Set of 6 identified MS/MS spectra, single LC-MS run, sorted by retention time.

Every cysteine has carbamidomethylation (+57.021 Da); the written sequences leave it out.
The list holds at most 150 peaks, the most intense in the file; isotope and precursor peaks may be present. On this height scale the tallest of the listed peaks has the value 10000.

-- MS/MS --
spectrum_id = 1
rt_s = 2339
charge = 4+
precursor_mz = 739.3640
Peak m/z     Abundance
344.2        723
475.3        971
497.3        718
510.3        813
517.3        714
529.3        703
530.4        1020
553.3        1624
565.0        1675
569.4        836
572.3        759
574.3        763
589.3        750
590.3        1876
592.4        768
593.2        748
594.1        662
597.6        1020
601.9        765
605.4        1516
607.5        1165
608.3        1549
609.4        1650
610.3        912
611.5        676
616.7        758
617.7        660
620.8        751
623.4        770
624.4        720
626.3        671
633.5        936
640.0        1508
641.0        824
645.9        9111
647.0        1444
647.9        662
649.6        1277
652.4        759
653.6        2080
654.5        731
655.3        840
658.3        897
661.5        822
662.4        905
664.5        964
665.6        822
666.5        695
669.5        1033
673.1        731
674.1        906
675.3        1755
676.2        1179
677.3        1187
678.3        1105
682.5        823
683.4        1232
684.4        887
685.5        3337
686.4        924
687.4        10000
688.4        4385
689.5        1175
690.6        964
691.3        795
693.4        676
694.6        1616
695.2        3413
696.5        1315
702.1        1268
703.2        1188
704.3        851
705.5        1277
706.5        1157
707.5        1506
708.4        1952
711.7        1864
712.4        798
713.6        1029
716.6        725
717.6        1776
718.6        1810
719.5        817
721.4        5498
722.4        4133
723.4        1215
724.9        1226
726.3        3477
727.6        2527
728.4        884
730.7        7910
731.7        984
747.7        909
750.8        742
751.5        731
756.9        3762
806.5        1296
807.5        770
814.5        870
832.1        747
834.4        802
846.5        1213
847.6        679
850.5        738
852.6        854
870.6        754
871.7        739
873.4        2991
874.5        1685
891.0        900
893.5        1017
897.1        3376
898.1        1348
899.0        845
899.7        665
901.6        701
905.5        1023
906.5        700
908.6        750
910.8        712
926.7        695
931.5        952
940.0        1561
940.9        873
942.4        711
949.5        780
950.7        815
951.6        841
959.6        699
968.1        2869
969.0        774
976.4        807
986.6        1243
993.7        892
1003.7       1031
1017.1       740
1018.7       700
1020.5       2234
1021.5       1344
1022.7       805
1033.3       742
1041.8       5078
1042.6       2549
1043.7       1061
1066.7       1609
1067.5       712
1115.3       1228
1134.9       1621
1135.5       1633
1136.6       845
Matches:
- HEMVTKPPVISSHFTQDFWPDQSIK | 0.90
Formula: C135H200N34O39S | Calculated monoisotopic mass: 2953.4433 Da | Error: -5.5 ppm | Observed mass: 2953.427 Da
Fragment annotation: y6 687.4 | b17 3+ or y16 3+ 645.9 | b18 2+ 1041.8 | y6 isotope 688.4 | b6 726.3 | y23 3+ 897.1 | y7 873.4 | b17 2+ 968.1 | y8 1020.5 | y5 590.3 | y7 isotope 874.5 | y9 1135.5 | y18 2+ 1066.7 | y8 isotope 1021.5 | y19 2+ 1115.3 | b15 2+ 846.5 | y4 475.3 | y9 isotope 1136.6 | y5-H2O 572.3 | b4 497.3

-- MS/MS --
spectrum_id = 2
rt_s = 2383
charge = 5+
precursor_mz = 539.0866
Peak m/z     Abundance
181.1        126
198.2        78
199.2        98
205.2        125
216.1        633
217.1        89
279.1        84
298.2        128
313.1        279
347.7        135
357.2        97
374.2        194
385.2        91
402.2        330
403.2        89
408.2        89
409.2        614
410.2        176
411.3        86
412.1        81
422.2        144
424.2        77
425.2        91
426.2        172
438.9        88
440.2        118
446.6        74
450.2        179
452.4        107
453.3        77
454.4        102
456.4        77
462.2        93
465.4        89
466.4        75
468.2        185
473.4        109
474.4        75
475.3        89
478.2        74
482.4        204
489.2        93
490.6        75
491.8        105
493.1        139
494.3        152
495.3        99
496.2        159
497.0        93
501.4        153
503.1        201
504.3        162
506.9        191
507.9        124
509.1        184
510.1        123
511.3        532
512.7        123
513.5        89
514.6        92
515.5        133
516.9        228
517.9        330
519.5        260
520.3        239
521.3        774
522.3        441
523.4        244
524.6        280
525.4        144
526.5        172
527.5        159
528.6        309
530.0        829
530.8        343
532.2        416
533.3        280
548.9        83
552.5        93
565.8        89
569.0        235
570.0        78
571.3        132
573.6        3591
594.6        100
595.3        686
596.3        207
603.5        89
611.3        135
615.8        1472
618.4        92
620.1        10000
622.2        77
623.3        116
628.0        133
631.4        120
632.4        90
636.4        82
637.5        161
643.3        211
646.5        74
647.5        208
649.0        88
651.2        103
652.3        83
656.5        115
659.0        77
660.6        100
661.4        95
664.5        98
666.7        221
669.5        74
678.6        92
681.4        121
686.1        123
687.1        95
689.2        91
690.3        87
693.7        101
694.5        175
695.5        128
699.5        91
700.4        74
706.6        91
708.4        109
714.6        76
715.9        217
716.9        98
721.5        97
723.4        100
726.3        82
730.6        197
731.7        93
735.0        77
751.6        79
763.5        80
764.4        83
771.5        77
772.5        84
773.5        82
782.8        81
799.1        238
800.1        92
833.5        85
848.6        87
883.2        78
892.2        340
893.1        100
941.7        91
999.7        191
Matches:
- SQWPQSAHILLGSHTLLGAVGEPHR | 0.90
Formula: C120H187N37O34 | Calculated monoisotopic mass: 2690.4041 Da | Error: -2.8 ppm | Observed mass: 2690.397 Da
Fragment annotation: y4-NH3 521.3 | y5 595.3 | b2 216.1 | y3 409.2 | b3 402.2 | y14 2+ 715.9 | y5 isotope 596.3 | y3 isotope 410.2 | b3 isotope 403.2

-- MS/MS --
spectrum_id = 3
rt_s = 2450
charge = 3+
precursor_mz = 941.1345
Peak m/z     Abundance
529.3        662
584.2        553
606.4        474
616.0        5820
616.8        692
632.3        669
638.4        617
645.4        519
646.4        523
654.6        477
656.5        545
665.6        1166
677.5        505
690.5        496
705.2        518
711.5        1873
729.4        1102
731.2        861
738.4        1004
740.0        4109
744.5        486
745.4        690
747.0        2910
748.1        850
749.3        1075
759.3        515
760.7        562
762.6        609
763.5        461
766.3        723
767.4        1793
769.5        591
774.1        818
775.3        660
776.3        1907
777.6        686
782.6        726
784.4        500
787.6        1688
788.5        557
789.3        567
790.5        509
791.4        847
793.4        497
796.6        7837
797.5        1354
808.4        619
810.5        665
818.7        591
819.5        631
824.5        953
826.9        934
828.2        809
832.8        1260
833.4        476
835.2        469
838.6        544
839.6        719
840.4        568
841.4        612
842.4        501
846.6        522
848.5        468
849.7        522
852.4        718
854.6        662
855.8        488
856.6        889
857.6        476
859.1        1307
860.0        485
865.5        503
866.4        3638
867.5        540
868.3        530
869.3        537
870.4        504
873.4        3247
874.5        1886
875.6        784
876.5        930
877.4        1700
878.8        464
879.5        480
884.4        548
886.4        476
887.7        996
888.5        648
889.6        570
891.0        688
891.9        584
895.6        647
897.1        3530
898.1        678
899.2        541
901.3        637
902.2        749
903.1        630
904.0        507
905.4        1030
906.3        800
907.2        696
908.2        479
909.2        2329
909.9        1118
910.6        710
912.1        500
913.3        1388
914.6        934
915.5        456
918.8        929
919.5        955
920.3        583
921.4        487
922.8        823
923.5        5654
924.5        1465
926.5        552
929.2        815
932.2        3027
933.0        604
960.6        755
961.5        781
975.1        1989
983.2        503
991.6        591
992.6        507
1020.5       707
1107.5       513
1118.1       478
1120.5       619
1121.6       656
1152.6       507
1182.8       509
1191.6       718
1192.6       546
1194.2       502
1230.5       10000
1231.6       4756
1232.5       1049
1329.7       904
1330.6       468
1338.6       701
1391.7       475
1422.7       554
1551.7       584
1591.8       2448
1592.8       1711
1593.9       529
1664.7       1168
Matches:
- HIQQVALGISENMAVPLM(+15.99)PDQQEEK | 0.90
Formula: C120H197N33O41S2 | Calculated monoisotopic mass: 2820.3786 Da | Error: +1.1 ppm | Observed mass: 2820.382 Da
Fragment annotation: y10 1230.5 | b15 2+ 796.6 | y10 2+ 616.0 | y10 isotope 1231.6 | y7 873.4 | b14 2+ 747.0 | b15 1591.8 | b18 2+ 975.1 | y6 776.3 | y7 isotope 874.5 | b13 2+ 711.5 | b15 isotope 1592.8 | b15-H2O 2+ 787.6 | y11 2+ 665.6 | y15 2+ 887.7 | y11 1329.7 | b9 960.6 | y8 1020.5 | b5 606.4 | y11 isotope 1330.6

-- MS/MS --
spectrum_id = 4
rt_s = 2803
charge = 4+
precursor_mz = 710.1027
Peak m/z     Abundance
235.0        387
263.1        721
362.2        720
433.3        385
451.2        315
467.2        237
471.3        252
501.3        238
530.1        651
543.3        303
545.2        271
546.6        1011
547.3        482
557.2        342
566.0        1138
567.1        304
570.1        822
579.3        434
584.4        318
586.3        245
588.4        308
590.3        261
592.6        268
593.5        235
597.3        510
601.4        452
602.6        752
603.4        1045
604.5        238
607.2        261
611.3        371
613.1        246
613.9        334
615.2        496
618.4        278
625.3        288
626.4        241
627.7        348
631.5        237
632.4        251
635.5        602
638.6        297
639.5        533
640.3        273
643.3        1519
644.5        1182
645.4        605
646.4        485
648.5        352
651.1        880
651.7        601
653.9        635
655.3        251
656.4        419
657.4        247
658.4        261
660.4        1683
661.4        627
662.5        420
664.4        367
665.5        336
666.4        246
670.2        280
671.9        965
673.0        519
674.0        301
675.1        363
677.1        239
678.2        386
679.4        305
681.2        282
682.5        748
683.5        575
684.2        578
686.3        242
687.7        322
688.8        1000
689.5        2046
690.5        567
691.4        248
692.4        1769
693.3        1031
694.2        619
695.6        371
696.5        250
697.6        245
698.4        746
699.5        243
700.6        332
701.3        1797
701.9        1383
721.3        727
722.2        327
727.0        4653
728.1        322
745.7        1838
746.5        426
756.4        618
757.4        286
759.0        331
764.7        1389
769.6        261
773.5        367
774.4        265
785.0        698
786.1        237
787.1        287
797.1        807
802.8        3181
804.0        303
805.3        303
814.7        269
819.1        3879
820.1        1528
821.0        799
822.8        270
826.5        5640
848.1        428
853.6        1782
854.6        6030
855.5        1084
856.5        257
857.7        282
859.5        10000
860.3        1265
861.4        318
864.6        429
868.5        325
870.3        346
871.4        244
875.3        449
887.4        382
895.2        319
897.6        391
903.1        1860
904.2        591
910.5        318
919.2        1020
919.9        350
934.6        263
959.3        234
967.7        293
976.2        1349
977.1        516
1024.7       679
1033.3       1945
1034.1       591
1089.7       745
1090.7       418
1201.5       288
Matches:
- MMVANILNNEAFM(+15.99)NQEITKAFHVR | 0.99
Formula: C123H197N35O36S3 | Calculated monoisotopic mass: 2836.3823 Da | Error: -0.2 ppm | Observed mass: 2836.382 Da
Fragment annotation: y22 3+ or a8 859.5 | y14 2+ 854.6 | y21 3+ 826.5 | y18 3+ 727.0 | y13 2+ 819.1 | y20 3+ 802.8 | y17 2+ 1033.3 | y23 3+ 903.1 | y12 2+ 745.7 | b6 660.4 | b6-NH3 643.3 | y19 3+ 764.7 | y16 2+ 976.2 | b10 2+ 566.0 | y15 2+ 919.2 | y13 3+ 546.6 | y11 2+ 671.9 | y16 3+ 651.1 | y14 3+ 570.1 | b2 263.1 | b3 362.2 | b6 isotope 661.4 | b5 547.3 | b4 433.3 | b8 887.4 | b7 773.5 | b11 1201.5

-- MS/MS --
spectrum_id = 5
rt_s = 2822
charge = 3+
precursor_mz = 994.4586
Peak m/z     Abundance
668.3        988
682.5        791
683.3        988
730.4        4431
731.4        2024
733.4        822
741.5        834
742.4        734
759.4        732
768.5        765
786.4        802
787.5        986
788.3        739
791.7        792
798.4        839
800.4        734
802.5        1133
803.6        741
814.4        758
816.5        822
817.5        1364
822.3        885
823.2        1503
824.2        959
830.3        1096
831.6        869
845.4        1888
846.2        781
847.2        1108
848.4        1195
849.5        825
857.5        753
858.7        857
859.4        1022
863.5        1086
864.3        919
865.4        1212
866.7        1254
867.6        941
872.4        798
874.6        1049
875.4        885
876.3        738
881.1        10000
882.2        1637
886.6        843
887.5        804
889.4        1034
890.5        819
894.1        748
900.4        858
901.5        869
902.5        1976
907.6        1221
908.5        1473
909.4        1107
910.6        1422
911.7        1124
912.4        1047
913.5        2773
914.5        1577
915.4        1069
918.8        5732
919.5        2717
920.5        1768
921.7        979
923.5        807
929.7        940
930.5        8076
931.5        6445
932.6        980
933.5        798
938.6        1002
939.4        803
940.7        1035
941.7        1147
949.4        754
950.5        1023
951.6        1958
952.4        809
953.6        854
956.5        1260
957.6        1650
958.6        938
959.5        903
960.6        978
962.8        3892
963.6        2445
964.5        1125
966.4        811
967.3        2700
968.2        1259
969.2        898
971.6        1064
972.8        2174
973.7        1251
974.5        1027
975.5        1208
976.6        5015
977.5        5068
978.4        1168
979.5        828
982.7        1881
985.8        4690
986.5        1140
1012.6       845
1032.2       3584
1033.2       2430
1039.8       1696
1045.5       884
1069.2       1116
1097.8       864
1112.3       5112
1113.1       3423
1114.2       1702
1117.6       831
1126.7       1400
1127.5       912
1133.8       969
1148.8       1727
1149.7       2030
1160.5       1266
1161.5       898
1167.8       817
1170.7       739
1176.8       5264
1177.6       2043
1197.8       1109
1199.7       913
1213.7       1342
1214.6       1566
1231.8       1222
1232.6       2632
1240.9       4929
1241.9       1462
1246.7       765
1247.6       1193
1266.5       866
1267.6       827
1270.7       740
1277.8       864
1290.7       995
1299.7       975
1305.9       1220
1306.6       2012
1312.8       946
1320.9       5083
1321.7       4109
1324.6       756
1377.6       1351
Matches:
- DLLCQECSPYAAHLYDAEDPFTPLR | 0.90
Formula: C131H193N33O43S2 | Calculated monoisotopic mass: 2980.3371 Da | Error: +5.6 ppm | Observed mass: 2980.354 Da
Fragment annotation: y22 3+ 881.1 | y23 3+ 918.8 | y20 2+ 1176.8 | y19 2+ 1112.3 | y22 2+ 1320.9 | y21 2+ 1240.9 | y6 730.4 | y18 2+ 1032.2 | b7 919.5 | y6 isotope 731.4 | y7 845.4 | b7 isotope 920.5 | b19 2+ 1126.7 | y10 1160.5 | y13 2+ 787.5 | y10 isotope 1161.5 | y9 1045.5 | b10 1266.5 | y15 2+ 858.7 | b10 isotope 1267.6 | b6 759.4

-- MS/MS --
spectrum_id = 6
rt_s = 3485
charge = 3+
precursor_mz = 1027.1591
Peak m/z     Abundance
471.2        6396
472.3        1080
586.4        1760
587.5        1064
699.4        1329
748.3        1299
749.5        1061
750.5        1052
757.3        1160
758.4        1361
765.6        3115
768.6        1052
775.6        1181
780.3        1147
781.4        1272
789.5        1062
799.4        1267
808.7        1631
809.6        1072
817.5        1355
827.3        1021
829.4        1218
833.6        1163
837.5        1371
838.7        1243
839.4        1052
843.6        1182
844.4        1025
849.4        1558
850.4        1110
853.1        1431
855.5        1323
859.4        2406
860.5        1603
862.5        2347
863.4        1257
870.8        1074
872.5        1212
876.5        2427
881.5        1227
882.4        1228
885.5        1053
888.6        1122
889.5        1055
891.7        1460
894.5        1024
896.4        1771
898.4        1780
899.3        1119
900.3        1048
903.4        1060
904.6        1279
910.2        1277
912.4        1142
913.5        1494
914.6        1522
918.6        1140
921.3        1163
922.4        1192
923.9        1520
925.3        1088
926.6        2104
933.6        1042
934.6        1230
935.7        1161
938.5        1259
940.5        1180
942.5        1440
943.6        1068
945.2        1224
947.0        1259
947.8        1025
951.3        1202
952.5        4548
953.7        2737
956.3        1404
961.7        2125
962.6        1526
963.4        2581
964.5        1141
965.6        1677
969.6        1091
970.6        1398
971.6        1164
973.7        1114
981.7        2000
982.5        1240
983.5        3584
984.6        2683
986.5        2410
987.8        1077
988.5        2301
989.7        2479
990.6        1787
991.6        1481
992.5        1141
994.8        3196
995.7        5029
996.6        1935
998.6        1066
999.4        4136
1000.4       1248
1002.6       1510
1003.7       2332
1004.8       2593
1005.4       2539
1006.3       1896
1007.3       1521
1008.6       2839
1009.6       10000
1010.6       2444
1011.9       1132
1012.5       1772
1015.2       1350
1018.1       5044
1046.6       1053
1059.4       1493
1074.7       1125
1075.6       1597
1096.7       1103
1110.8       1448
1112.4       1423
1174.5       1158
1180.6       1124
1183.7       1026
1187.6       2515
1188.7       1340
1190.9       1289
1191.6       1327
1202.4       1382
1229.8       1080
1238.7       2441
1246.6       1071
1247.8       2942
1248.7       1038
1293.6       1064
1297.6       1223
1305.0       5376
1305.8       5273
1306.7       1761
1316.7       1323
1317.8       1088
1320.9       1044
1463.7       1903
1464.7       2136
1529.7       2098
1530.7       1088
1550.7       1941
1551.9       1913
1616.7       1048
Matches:
- MGLLAFRDVALEFSPEEWECLDPAQR | 0.99
Formula: C137H207N35O42S2 | Calculated monoisotopic mass: 3078.4579 Da | Error: -0.8 ppm | Observed mass: 3078.455 Da
Fragment annotation: y4 471.2 | b22 2+ 1305.0 | y25 3+ 983.5 | y12 2+ 765.6 | b21 2+ 1247.8 | b11 1187.6 | y7 859.4 | y16 2+ or b9 1003.7 | y8 988.5 | b13 isotope 1464.7 | y12 1529.7 | b14 1550.7 | b14 isotope 1551.9 | b13 1463.7 | y5 586.4 | y7 isotope 860.5 | b11 isotope 1188.7 | y6 699.4 | b12 1316.7 | b8 904.6 | y15 2+ 947.0 | y14 2+ 882.4 | y21 2+ 1297.6 | y9 1174.5 | b10 1074.7 | b12 isotope 1317.8 | y12 isotope 1530.7 | y4 isotope 472.3 | b7 789.5 | b18 2+ or a10 1046.6 | y13 1616.7

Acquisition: Synthetic tryptic peptides representing human proteins were made in pools of about 1,000 peptides and measured by LC-MS/MS. Runs differ by peptide pool and by fragmentation method (HCD, CID, ETD, EThCD), to build a spectral library for deep-learning spectrum prediction. Recorded for this sample: run type: standard; material: synthetic tryptic peptide pool. Fragmentation was carried out by CID, with Orbitrap Fusion ETD as the instrument. Fragment masses are of low resolution, good to about 0.5 m/z. These are synthetic peptides, not a digest.